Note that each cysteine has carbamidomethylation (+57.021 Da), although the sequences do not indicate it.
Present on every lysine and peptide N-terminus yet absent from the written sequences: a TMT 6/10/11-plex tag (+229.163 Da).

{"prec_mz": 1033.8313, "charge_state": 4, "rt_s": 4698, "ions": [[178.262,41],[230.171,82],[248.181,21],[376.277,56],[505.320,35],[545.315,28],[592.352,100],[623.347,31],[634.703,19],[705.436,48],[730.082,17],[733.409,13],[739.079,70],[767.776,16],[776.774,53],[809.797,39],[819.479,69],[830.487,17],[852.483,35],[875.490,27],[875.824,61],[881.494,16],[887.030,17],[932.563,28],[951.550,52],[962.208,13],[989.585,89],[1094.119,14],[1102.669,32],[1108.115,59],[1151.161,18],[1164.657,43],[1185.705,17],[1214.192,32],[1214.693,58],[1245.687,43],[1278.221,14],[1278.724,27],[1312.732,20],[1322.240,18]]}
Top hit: SLDKNNDGKIEPSEIVQSLQM[Oxidation]LGLNLSEK (confidence 0.99)
Mods: oxidation on M21; Precursor mass error: +1.3 ppm; Explained intensity: 83%; Order not fixed by the main ion series: S1-D3, K4-D7, G8-K9, P12-E14, L19-M21
Peaks accounted for: 230.171 [whole tag], 376.277 [y1], 505.320 [y2], 545.315 [b3], 592.352 [y3], 623.347 [b7^2], 634.703 [b11^3], 705.436 [y4], 739.079 [b14^3], 776.774 [b15^3], 809.797 [b16^3], 819.479 [y5], 830.487 [b9^2], 852.483 [b17^3], 881.494 [b18^3], 887.030 [b10^2], 932.563 [y6], 951.550 [b11^2], 989.585 [y7], 1102.669 [y8], 1108.115 [b14^2], 1164.657 [b15^2], 1185.705 [y9-CH4SO], 1214.192 [b16^2], 1214.693 [b16^2+i], 1245.687 [b7], 1278.221 [b17^2], 1278.724 [b17^2+i], 1312.732 [b18-H2O^2]

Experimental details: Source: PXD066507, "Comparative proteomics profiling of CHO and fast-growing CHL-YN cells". The biological material was derived from Cricetulus griseus. Conditions of this sample: tmt channels: CHO-K1-IgG cells, CHL-YN-IgG cells, lung tissue (triplicates); fraction: 24. Proteolysis was carried out with trypsin. Spectra from Orbitrap Fusion Lumos, fragmentation method HCD.